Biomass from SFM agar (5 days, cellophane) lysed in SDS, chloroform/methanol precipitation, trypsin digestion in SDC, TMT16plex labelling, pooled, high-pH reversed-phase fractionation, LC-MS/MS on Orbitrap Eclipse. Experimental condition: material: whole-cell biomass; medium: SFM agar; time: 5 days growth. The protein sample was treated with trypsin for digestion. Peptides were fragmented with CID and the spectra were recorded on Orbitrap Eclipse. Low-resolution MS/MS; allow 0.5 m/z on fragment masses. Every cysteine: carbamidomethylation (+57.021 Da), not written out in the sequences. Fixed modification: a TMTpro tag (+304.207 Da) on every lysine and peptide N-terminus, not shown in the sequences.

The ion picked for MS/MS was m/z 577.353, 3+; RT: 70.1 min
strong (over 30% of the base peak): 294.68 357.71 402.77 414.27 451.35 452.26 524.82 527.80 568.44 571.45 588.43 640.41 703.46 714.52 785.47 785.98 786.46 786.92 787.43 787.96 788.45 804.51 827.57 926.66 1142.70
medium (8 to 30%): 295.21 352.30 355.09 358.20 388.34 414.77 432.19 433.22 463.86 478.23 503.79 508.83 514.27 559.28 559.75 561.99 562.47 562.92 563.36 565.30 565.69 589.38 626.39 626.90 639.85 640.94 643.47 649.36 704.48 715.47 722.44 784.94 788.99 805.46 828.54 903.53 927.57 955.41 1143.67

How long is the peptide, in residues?
The peptide has 11 residues.

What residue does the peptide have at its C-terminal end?
Lysine (K).

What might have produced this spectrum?
GAPLALVTDHK (confidence 99%)

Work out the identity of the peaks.
y3++ (352.30), b5++ (357.71), y4++ (402.77), b6++ (414.27), b2 (433.22), y1 (451.35), b7++ (463.86), y6++ (508.83), b8++ (514.27), precursor-H2O+++ (571.45), y2 (588.43), y2 isotope (589.38), b10++ (640.41), b4 (643.47), y9++ (649.36), y3 (703.46), y3 isotope (704.48), b5 (714.52), b5 isotope (715.47), y4 (804.51), y4 isotope (805.46), b6 (827.57), b6 isotope (828.54), y5 (903.53), b7 (926.66), b7 isotope (927.57), b9 (1142.70), b9 isotope (1143.67)

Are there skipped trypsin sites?
No.

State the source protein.
DNA 3'-5' helicase (KY5_6030c, A0A291QHL9), residues 360 to 370.

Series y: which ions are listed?
y1, y2, y3, y4, y5, y6 and y9.